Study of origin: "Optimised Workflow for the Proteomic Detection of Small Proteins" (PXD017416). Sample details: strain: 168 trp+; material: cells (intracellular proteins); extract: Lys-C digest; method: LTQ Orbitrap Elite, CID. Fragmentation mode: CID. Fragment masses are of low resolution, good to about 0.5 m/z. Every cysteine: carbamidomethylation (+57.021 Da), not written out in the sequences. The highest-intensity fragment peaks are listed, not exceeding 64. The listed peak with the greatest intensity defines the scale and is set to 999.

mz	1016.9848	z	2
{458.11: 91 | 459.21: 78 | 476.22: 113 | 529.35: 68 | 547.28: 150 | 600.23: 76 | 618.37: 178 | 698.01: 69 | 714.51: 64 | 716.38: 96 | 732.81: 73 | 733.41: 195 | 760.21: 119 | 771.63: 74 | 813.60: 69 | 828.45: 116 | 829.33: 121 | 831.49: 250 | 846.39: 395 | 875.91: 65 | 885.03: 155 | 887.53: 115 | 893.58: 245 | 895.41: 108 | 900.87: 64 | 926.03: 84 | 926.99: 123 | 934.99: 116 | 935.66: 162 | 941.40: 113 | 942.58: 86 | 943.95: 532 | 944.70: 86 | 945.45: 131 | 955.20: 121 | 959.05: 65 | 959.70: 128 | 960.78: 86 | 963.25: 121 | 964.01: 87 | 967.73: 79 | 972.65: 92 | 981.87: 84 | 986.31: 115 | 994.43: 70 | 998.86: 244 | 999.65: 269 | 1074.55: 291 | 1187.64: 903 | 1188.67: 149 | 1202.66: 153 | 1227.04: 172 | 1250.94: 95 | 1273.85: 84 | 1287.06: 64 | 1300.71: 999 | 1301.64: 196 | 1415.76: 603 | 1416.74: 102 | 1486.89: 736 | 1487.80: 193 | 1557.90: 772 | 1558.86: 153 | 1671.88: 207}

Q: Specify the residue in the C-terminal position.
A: Residue: alanine (A).

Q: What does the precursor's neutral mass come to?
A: 2031.955 Da, calculated as (m/z − 1.00728) × 2.

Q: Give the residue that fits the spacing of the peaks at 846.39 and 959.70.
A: Observed difference: 113.31. Matching residue: leucine or isoleucine (L/I). Residue mass: 113.08.

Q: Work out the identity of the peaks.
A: 476.22 = y5; 547.28 = y6; 618.37 = y7; 733.41 = y8; 846.39 = y9; 959.70 = y10; 1202.66 = y12; 900.87 = y17++; 831.49 = b7; 945.45 = b8; 1074.55 = b9; 1187.64 = b10; 1300.71 = b11; 1415.76 = b12; 1486.89 = b13; 1557.90 = b14; 893.58 = b16++; 943.95 = b17++; 972.65 = b18++; 529.35 = y6-H2O; 600.23 = y7-H2O; 716.38 = y8-NH3; 828.45 = y9-H2O; 813.60 = b7-H2O; 1671.88 = y16 or b15; 960.78 = y10 isotope; 1188.67 = b10 isotope; 1301.64 = b11 isotope; 1416.74 = b12 isotope; 1487.80 = b13 isotope; 1558.86 = b14 isotope

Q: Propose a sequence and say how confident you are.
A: TMEERLANEILDAANNTGA (confident)

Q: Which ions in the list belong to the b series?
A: b7, b8, b9, b10, b11, b12, b13, b14, b16, b17 and b18.

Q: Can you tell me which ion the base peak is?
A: The ion b11 accounts for m/z 1300.71: the first 11 residues (TMEERLANEIL), charge 1+.